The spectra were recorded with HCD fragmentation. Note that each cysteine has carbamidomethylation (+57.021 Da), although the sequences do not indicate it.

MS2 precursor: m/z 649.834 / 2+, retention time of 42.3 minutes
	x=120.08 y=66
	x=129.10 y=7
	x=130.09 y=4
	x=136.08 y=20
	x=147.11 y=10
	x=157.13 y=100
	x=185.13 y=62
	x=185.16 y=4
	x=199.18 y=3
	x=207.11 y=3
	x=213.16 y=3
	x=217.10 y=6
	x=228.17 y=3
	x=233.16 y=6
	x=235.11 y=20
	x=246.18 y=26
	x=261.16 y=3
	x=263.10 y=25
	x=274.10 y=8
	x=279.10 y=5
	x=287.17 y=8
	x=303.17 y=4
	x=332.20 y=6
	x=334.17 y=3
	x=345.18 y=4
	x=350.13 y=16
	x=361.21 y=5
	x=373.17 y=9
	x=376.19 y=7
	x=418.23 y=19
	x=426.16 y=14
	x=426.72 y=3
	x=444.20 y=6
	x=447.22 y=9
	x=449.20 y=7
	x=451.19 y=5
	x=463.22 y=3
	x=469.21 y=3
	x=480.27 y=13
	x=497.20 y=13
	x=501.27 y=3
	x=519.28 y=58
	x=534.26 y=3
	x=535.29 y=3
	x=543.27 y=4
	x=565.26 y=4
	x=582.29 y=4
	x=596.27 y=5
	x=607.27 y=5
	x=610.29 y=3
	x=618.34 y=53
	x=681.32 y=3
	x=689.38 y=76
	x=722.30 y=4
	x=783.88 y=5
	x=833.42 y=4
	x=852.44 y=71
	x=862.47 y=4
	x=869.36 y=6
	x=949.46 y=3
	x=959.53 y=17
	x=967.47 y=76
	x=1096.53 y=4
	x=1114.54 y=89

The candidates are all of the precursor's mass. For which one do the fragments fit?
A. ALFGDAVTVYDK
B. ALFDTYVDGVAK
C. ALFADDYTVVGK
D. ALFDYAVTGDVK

D, that is, ALFDYAVTGDVK. b and y ions matched in the spectrum: 5 for A, 8 for B, 5 for C and 16 for D.

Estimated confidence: 0.99
Fragment assignments: 147.11 y1, 246.18 y2, 361.21 y3, 418.23 y4, 519.28 y5, 618.34 y6, 689.38 y7, 852.44 y8, 426.72 y8++, 967.47 y9, 1114.54 y10, 185.13 b2, 332.20 b3, 447.22 b4, 610.29 b5, 681.32 b6, 129.10 y1-H2O, 130.09 y1-NH3, 228.17 y2-H2O, 501.27 y5-H2O, 949.46 y9-H2O, 1096.53 y10-H2O, 157.13 a2, 582.29 a5, 207.11 int(YA-CO), 233.16 int(LF-CO), 235.11 int(YA), 261.16 int(LF), 263.10 int(FD), 274.10 int(TGD), 279.10 int(DY), 334.17 int(YAV), 350.13 int(DYA), 373.17 int(VTGD), 376.19 int(LFD), 426.16 int(FDY), 449.20 int(DYAV), 497.20 int(FDYA), 120.08 Imm-F, 136.08 Imm-Y